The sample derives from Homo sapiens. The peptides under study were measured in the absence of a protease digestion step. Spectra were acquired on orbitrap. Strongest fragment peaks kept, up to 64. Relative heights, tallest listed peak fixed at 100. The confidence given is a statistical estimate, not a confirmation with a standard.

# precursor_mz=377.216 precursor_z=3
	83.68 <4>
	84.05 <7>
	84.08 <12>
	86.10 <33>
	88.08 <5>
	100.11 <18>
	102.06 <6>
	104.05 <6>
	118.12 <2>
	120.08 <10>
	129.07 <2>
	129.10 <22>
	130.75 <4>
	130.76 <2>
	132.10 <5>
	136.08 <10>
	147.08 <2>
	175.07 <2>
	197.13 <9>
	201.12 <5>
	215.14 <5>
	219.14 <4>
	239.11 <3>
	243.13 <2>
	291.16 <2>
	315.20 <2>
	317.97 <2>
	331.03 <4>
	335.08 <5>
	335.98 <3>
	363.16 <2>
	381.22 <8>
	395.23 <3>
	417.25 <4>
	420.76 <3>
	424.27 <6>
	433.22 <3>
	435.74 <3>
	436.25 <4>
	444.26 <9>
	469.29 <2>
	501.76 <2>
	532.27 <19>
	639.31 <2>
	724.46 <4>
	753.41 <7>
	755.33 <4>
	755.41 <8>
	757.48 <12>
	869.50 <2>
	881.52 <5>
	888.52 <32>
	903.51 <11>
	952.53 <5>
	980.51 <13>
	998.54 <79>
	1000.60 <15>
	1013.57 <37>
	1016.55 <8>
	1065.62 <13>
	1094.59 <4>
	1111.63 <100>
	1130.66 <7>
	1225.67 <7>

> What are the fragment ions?
132.10 -> y1 +L; 417.25 -> y3 +RE; 532.27 -> y4 +D; 444.26 -> y7++ +RAK; 1000.60 -> y8 +I; 243.13 -> b2 +EI; 869.50 -> b7; 998.54 -> b8 +E; 435.74 -> y7-NH3++; 381.22 -> b3-H2O; 102.06 -> a1; 215.14 -> a2; 84.05 -> immonium E-H2O; 84.08 -> immonium K-NH3; 86.10 -> immonium L/I

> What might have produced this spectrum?
  EIRAKDREL - very high

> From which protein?
RILP-like protein 1 (RILPL1, Q5EBL4), residues 176 to 184.

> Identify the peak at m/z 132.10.
The ion y1 accounts for m/z 132.10: the last residue (L), charge 1+.